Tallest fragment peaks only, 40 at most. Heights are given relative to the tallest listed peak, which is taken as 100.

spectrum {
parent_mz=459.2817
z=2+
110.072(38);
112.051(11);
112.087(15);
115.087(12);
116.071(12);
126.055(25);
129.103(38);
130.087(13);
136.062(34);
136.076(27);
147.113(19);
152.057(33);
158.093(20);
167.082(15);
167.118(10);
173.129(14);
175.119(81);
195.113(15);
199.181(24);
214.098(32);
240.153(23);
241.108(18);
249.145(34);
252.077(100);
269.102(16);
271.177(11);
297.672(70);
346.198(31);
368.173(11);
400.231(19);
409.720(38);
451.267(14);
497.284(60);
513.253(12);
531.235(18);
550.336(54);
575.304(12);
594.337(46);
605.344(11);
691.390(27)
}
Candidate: AKAPVYIR
ID confidence: 95%
Modifications: none
Molecular formula: C43H72N12O10
Calculated monoisotopic mass: 916.5494 Da
Mass error: -0.6 ppm
Share of listed intensity explained: 20%
Bonds covered: 4 of 7
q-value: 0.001
Source protein: Telomere length regulation protein conserved domain-containing protein (NCU02531, Q7SHT2)
Location: 508-515
Taxon: Neurospora crassa
Precursor neutral mass: 916.549 Da
Order not fixed by the main ion series: A1-A3, Y6-I7
Peak labels:
175.119	y1 +R
451.267	y3 +YI
550.336	y4 +V
271.177	b3 +AKA
158.093	y1-NH3
112.087	immonium R-NH3
136.076	immonium Y

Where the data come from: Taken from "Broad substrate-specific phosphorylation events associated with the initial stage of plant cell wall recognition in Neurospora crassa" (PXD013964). The biological material was derived from Neurospora crassa. Recorded for this sample: strain: FGSC 2489; genotype: wild type; medium: Vogel's salts, pre-grown on 2% sucrose; treatment: D-xylose; dose: 2 mM; time: 2 minute; extract: IMAC phosphopeptide enrichment. The digestion used trypsin. Instrument for these spectra: Q Exactive.